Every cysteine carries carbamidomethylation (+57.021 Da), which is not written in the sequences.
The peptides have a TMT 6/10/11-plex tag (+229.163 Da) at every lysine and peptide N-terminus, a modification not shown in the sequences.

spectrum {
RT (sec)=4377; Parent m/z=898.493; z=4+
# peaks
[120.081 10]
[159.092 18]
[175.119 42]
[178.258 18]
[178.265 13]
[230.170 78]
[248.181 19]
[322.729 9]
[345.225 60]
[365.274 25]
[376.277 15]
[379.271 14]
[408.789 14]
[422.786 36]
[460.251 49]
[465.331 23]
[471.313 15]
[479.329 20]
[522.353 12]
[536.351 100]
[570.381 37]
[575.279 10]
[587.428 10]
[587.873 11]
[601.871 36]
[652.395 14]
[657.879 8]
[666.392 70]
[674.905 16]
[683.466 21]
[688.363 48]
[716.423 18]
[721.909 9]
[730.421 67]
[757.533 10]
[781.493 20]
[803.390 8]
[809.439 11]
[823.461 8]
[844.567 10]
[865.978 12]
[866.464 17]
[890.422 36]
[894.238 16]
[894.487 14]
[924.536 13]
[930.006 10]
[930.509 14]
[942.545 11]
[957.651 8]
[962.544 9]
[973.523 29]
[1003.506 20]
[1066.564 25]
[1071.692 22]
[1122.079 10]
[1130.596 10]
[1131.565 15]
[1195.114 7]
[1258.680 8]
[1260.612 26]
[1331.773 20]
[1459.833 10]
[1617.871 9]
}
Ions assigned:
175.12: y1
345.23: y3
460.25: y4
575.28: y5
688.36: y6
803.39: y7
890.42: y8
1003.51: y9
1131.57: y10
1260.61: y11
1617.87: y12
809.44: y12++
865.98: y13++
930.01: y14++
973.52: y15++
1066.56: y16++
1130.60: y17++
1195.11: y18++
587.43: b1
322.73: b2++
757.53: b3
379.27: b3++
844.57: b4
422.79: b4++
957.65: b5
479.33: b5++
1071.69: b6
536.35: b6++
601.87: b7++
1331.77: b8
666.39: b8++
1459.83: b9
730.42: b9++
823.46: b10++
1122.08: y17-NH3++
657.88: b8-NH3++
721.91: b9-NH3++
894.24: prec-NH3++++
159.09: imm. W
230.17: whole tag
894.49: prec-NH3++++ iso1
930.51: y14++ iso1
Leading candidate: KGISLNMEQWSQLKEQISDIDDAVR (0.99)
Mods: only the fixed ones | Formula: C148[13C]12H263N38[15N]3O49S | Monoisotopic mass: 3589.9383 Da | Cleavages seen: 23 of 24 | Neutral mass: 3589.943 Da | Residues the ladder does not order: A23-V24

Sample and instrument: Species: Cricetulus griseus. Experimental condition: tmt channels: CHO-K1-IgG cells, CHL-YN-IgG cells, lung tissue (triplicates); fraction: 12. Enzymatic digestion was performed using trypsin. The spectra come from Orbitrap Fusion Lumos, and fragmentation was by HCD.